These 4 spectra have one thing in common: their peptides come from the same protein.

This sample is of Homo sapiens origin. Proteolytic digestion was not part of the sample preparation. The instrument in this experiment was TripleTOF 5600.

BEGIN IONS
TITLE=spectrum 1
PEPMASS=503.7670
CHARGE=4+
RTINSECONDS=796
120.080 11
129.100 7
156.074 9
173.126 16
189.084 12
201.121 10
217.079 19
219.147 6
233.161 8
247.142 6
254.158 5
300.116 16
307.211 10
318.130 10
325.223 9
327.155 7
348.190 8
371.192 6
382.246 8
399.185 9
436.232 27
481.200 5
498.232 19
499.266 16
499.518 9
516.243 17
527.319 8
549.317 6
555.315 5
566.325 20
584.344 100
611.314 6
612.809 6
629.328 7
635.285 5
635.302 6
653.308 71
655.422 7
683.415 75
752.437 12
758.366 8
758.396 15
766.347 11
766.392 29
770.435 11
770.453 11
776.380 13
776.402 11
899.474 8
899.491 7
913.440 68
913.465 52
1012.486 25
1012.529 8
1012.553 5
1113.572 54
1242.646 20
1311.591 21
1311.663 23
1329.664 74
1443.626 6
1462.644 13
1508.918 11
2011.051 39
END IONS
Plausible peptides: {"KPVTTGVSETVFLPREDH": "very strong, 99%"}
Labelled peaks: y1 156.074, y5 653.308, y5++ 327.155, y6 766.392, y7 913.465, y8 1012.529, y9 1113.572, y10 1242.646, y11 1329.664, b3 325.223, b5 527.319, b6 584.344, b7 683.415, b8 770.435, b9 899.491, y5-H2O 635.285, y10-H2O++ 612.809, y11-H2O 1311.663, b3-H2O 307.211, b6-H2O 566.325, b8-H2O 752.437, a7 655.422, prec-H2O++++ 499.266, prec-NH3++++ 499.518, internal VT-CO 173.126, internal VT 201.121, internal SE 217.079, internal VF-CO 219.147, internal VF 247.142, internal SET-H2O 300.116, internal SET 318.130, internal TVF 348.190, internal PRED 498.232, internal PVTTGV 555.315, Imm-F 120.080

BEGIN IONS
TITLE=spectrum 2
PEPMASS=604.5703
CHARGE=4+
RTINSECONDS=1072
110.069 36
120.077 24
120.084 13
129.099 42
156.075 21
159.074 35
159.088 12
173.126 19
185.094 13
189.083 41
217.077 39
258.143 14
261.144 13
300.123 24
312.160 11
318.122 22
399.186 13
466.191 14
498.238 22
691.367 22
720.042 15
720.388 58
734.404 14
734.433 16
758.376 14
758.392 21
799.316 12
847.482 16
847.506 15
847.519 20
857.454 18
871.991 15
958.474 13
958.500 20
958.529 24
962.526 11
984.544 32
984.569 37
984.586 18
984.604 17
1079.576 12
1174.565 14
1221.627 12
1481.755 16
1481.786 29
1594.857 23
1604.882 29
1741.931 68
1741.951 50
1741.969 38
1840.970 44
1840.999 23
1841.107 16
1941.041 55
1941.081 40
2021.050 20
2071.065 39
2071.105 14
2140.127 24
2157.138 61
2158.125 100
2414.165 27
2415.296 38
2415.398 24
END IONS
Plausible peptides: {"TGVSETVFLPREDHLFRKFH": "very strong, 99%"}
Labelled peaks: y1 156.075, y5 734.404, y6 847.482, y7 984.544, y11 1481.786, y12 1594.857, y13 1741.931, y14 1840.999, y16 2071.105, y17 2158.125, y17++ 1079.576, y17+++ 720.042, b2 159.074, b3 258.143, y15-H2O++ 962.526, y17-H2O 2140.127, Imm-H 110.069

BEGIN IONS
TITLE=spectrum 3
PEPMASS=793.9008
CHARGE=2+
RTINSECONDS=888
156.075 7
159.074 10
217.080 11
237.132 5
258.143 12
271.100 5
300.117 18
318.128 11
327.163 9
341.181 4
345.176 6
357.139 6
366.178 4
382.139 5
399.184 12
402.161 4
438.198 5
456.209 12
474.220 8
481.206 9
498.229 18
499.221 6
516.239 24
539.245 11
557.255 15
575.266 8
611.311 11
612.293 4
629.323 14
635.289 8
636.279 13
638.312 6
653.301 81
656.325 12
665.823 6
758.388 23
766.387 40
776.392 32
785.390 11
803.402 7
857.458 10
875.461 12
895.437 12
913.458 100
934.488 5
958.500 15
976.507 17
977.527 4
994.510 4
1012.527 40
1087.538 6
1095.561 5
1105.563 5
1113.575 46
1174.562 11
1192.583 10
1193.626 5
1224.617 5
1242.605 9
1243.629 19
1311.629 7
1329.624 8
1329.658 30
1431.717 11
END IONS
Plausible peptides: {"TGVSETVFLPREDH": "very strong, 99%"}
Labelled peaks: y1 156.075, y2 271.100, y5 653.301, y6 766.387, y7 913.458, y8 1012.527, y9 1113.575, y10 1242.605, y11 1329.658, b2 159.074, b3 258.143, b4 345.176, b5 474.220, b6 575.266, b9 934.488, b13 1431.717, y3-H2O 382.139, y5-H2O 635.289, y5-NH3 636.279, y7-H2O 895.437, y8-H2O 994.510, y9-H2O 1095.561, y10-H2O 1224.617, y11-H2O 1311.629, b4-H2O 327.163, b5-H2O 456.209, b6-H2O 557.255, b7-H2O 656.325, b8-H2O 803.402, prec-NH3++ 785.390, internal SE 217.080, internal SET-H2O 300.117, internal SET 318.128, internal PRED 498.229

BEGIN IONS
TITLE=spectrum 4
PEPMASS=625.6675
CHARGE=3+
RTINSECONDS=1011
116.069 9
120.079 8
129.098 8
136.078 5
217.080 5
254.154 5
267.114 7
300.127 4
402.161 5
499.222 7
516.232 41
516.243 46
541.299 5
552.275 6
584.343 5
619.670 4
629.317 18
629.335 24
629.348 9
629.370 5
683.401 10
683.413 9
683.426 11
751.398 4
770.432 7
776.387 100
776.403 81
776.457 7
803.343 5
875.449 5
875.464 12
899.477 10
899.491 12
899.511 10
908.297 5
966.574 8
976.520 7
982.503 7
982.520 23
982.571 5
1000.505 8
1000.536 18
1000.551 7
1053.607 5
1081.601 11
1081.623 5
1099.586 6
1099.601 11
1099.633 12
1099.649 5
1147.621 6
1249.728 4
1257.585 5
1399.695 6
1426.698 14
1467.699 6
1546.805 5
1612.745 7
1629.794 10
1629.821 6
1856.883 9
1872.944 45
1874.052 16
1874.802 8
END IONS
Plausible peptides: {"KPVTTGVSETVFLPRED": "very strong, 99%"}
Labelled peaks: y4 516.243, y5 629.317, y6 776.387, y7 875.464, y8 976.520, b6 584.343, b7 683.413, b8 770.432, b9 899.477, b10 1000.536, b11 1099.601, y3-NH3 402.161, y4-NH3 499.222, b10-H2O 982.520, b11-H2O 1081.601, b11-H2O++ 541.299, prec-H2O+++ 619.670, Imm-F 120.079

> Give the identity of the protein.
HLA class II histocompatibility antigen, DR alpha chain (HLA-DRA, P01903).

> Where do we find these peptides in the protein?
KPVTTGVSETVFLPRED (151-167), KPVTTGVSETVFLPREDH (151-168), TGVSETVFLPREDH (155-168), TGVSETVFLPREDHLFRKFH (155-174).

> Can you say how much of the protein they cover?
9%, that is 24 of 254 residues.